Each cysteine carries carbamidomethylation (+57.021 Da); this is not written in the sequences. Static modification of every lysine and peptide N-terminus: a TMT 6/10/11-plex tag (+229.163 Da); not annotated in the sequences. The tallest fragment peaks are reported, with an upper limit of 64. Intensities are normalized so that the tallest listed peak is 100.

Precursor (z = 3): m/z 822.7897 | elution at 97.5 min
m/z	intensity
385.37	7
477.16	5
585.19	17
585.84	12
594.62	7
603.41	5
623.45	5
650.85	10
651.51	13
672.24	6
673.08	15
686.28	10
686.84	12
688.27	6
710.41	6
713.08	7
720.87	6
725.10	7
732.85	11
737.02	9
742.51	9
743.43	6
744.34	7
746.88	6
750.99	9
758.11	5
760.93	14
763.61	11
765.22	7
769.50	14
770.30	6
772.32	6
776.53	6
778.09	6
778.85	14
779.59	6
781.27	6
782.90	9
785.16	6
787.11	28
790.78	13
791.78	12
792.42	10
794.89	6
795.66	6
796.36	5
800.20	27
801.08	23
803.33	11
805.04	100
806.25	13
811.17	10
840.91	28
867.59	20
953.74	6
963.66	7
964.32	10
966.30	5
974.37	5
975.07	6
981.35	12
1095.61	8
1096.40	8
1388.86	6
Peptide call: NAIQLLASFLANNPFSCK [0.90]
Modified residues: only the fixed ones; Error: -1.4 ppm; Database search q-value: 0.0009; Protein match: Condensin complex subunit 1 (Ncapd2, Q8K2Z4); Stretches of unproven order: N1-L5, L6-A7, S8-F9, P14-F15, C17-K18
Labelled peaks:
* 594.62 = b9(2+)
* 623.45 = y3
* 650.85 = b10(2+)
* 686.84 = b11(2+)
* 769.50 = b5
* 867.59 = y5
* 953.74 = b7
* 966.30 = b16(2+)
* 981.35 = y6
* 1095.61 = y7

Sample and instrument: This sample is of Mus musculus origin. Protease: trypsin. Setup: Orbitrap Eclipse, CID. Low-resolution MS/MS; allow 0.5 m/z on fragment masses.